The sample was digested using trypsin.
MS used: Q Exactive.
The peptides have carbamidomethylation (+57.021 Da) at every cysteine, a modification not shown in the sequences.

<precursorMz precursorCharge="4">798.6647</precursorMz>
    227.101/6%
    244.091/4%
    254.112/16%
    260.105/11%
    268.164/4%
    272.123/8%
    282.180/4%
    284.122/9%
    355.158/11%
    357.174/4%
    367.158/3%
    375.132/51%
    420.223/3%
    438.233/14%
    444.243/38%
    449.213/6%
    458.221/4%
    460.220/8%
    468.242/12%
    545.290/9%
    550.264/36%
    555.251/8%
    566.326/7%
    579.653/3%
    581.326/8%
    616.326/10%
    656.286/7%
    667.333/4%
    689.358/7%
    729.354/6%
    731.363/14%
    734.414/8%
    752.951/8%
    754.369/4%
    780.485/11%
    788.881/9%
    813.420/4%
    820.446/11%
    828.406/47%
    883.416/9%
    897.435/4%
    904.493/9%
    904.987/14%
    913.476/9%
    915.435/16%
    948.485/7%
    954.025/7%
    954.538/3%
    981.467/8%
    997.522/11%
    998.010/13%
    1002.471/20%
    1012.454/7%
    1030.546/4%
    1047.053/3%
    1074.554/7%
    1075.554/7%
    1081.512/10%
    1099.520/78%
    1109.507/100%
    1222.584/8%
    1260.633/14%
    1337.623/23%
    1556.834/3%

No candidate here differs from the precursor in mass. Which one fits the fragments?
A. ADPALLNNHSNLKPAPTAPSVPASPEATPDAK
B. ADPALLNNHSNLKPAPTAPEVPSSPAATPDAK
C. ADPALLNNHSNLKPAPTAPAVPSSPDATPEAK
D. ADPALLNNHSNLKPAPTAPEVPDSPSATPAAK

Answer: C

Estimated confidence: 99%
Fragment matches: 444.24 is y4+; 545.29 is y5+; 616.33 is y6+; 828.41 is y8+; 915.44 is y9+; 458.22 is y9++; 1002.47 is y10+; 1099.52 is y11+; 550.26 is y11++; 284.12 is b3+; 355.16 is b4+; 468.24 is b5+; 581.33 is b6+; 1260.63 is b12+; 913.48 is b18++; 997.52 is b20++; 1047.05 is b21++; 357.17 is y7-H2O++; 897.44 is y9-H2O+; 449.21 is y9-H2O++; 1081.51 is y11-H2O+; 227.10 is int(PE); 254.11 is int(PSS-H2O); 268.16 is int(PAV); 272.12 is int(PSS); 282.18 is int(PAL); 438.23 is int(PAPTA)